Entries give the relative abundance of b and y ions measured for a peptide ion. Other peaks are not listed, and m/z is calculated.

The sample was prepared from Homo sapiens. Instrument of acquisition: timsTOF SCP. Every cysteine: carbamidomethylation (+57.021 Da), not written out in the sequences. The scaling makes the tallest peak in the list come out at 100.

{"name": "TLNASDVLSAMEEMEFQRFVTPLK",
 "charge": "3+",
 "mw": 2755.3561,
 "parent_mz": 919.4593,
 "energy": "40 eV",
 "peak_list": [[215.1390, 34, "b2"], [329.1819, 99, "b3"], [357.2496, 100, "y3"], [400.2191, 36, "b4"], [458.2973, 32, "y4"], [487.2511, 51, "b5"], [494.8005, 51, "y8^2"], [557.3657, 40, "y5"], [602.2780, 58, "b6"], [698.3763, 44, "y11^2"], [701.3464, 42, "b7"], [814.4305, 37, "b8"], [892.9391, 44, "y14^2"], [901.4625, 41, "b9"], [971.9737, 50, "y16^2"], [972.4996, 66, "b10"], [1028.5157, 51, "y17^2"], [1078.0499, 62, "y18^2"], [1135.5634, 65, "y19^2"], [1214.5980, 45, "y21^2"], [1271.6195, 5, "y22^2"]]}

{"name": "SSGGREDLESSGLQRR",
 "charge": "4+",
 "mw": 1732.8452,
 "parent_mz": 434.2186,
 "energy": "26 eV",
 "peak_list": [[287.6326, 52, "b6^2"], [358.7117, 37, "y6^2"], [402.2278, 100, "y7^2"], [459.2787, 33, "y3"], [466.7491, 44, "y8^2"], [509.7254, 4, "b10^2"], [523.2911, 53, "y9^2"], [580.8046, 41, "y10^2"], [629.3842, 29, "y5"], [645.3259, 67, "y11^2"], [689.2849, 24, "b7"], [932.4908, 14, "y8"]]}

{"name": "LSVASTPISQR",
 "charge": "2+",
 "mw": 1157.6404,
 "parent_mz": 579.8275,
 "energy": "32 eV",
 "peak_list": [[300.1918, 39, "b3"], [371.2289, 30, "b4"], [390.2096, 84, "y3"], [503.2936, 33, "y4"], [600.3464, 91, "y5"], [701.3940, 96, "y6"], [788.4261, 93, "y7"], [859.4632, 100, "y8"], [958.5316, 31, "y9"], [1045.5636, 19, "y10"]]}

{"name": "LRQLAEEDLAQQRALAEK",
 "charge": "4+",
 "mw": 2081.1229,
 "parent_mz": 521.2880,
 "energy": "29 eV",
 "peak_list": [[276.1554, 90, "y2"], [347.1925, 61, "y3"], [398.2510, 49, "b3"], [408.2403, 69, "y7^2"], [472.2696, 67, "y8^2"], [507.7882, 57, "y9^2"], [511.3351, 38, "b4"], [564.3302, 87, "y10^2"], [582.3722, 100, "b5"], [621.8437, 80, "y11^2"], [686.3650, 44, "y12^2"], [687.4148, 39, "y6"], [711.4148, 73, "b6"], [840.4574, 41, "b7"], [955.4843, 31, "b8"], [1014.5691, 31, "y9"]]}

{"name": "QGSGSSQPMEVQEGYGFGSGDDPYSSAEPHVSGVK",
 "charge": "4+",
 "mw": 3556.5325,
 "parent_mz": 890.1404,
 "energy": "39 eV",
 "peak_list": [[489.3031, 67, "y5"], [504.2049, 65, "b6"], [549.2829, 100, "y11^2"], [626.3621, 50, "y6"], [632.2634, 69, "b7"], [679.3409, 43, "y13^2"], [723.4148, 61, "y7"], [866.3947, 53, "y17^2"], [894.9054, 65, "y18^2"], [968.4396, 66, "y19^2"], [989.3993, 50, "b10"], [996.9503, 57, "y20^2"], [1078.4819, 97, "y21^2"]]}

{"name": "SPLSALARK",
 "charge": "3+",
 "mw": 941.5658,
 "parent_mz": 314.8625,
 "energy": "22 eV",
 "peak_list": [[374.2510, 29, "y3"], [379.7478, 100, "y7^2"], [385.2082, 34, "b4"], [428.2742, 70, "y8^2"], [487.3351, 34, "y4"], [558.3722, 59, "y5"], [645.4042, 36, "y6"], [758.4883, 24, "y7"]]}

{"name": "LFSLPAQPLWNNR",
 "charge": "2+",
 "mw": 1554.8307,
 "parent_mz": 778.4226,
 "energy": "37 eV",
 "peak_list": [[261.1598, 100, "b2"], [348.1918, 84, "b3"], [403.2048, 13, "y3"], [461.2758, 60, "b4"], [799.4210, 83, "y6"], [1095.5695, 69, "y9"], [1295.6855, 49, "y11"]]}

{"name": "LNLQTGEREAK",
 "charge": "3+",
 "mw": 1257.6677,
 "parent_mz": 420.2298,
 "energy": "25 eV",
 "peak_list": [[341.2183, 35, "b3"], [395.7063, 41, "y7^2"], [459.7356, 39, "y8^2"], [469.2769, 22, "b4"], [503.2936, 14, "y4"], [516.2776, 35, "y9^2"], [521.2698, 31, "b9^2"], [556.7884, 31, "b10^2"], [573.2991, 100, "y10^2"], [632.3362, 27, "y5"], [689.3577, 21, "y6"], [790.4053, 36, "y7"], [918.4639, 17, "y8"]]}

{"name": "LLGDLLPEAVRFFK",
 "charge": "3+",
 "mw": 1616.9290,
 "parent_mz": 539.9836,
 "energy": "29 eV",
 "peak_list": [[399.2238, 14, "b4"], [497.2794, 100, "y8^2"], [696.4191, 64, "y5"], [752.9297, 68, "y13^2"], [767.4563, 40, "y6"], [896.4988, 33, "y7"]]}